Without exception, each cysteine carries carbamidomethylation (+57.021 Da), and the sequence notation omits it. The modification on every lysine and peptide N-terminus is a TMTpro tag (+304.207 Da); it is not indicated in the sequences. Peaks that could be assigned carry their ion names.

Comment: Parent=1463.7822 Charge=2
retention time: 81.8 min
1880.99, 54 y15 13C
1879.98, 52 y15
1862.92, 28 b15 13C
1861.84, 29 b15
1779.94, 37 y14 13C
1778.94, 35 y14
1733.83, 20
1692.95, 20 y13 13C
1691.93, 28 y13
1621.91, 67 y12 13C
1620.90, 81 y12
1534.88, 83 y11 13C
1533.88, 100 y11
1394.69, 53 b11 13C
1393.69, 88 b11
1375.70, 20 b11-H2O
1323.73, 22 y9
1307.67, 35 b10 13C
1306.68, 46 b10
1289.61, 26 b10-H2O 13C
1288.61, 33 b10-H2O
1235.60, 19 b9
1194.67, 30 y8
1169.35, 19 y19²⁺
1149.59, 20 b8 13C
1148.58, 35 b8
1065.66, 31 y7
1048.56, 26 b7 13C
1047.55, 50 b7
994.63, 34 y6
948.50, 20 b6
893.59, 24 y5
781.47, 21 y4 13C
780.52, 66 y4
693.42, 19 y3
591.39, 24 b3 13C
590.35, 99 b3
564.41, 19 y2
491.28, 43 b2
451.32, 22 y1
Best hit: GEVPCTVTSASPLEEATLSELK
P(correct): 99%
Also possible: n/a
Mods: only the fixed ones
Precursor error: -0.1 ppm
Intensity explained: 99%
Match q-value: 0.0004
From protein: ATP synthase peripheral stalk subunit OSCP, mitochondrial (ATP5PO, P48047)
Measured neutral mass: 2925.550 Da

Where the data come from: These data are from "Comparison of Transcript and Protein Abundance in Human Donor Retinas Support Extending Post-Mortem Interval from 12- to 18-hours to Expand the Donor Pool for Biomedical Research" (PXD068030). The sample was taken from Homo sapiens. Sample conditions: material: retina (macular punch inferior to fovea); mixed in multiplex: post-mortem interval 12 h and 18 h, 7 donors; fraction: high pH fraction 22% acetonitrile. The protease here was trypsin. Mass spectrometer: Orbitrap Eclipse. Fragmentation method: CID. Fragments were measured at unit resolution, so match them within 0.5 m/z.